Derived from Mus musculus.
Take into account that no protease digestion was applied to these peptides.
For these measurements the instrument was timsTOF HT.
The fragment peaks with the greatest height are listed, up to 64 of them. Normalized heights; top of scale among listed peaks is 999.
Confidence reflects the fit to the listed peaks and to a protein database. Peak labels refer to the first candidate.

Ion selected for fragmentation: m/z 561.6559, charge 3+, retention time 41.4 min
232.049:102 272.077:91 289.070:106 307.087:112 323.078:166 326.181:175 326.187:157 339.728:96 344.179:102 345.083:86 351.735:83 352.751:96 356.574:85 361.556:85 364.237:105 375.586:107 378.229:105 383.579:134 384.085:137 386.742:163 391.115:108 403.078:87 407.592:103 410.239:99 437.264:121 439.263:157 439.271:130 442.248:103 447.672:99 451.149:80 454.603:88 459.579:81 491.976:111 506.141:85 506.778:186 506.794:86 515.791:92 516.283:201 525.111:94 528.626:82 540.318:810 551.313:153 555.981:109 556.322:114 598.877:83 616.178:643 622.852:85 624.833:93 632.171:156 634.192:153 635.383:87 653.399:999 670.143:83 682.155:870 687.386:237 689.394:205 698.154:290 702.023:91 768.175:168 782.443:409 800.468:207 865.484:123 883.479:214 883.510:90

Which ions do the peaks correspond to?
326.181 (y3 +GLH) | 439.263 (y4 +L) | 540.318 (y5 +T) | 653.399 (y6 +I) | 782.443 (y7 +E) | 883.479 (y8 +T) | 442.248 (y8++) | 687.386 (b6) | 800.468 (b7 +L) | 515.791 (b9++ +TE) | 622.852 (b11++ +IT) | 635.383 (y6-H2O) | 865.484 (y8-H2O) | 883.510 (b8-H2O) | 506.778 (b9-H2O++) | 555.981 (parent-NH3+++) | 344.179 (internal-LTE)

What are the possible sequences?
KKLADMLTEITLGLH
P(correct): 99%
Runners-up: n/a

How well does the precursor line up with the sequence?
The calculated m/z comes out at 561.6552, for an error of +1.3 ppm.

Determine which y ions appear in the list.
y3, y4, y5, y6, y7 and y8.

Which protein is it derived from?
Glutaryl-CoA dehydrogenase, mitochondrial (Gcdh, Q60759), residues 334 to 348.

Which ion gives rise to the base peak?
The ion y6 gives the peak at m/z 653.399; it corresponds to the last 6 residues (ITLGLH), charge 1+.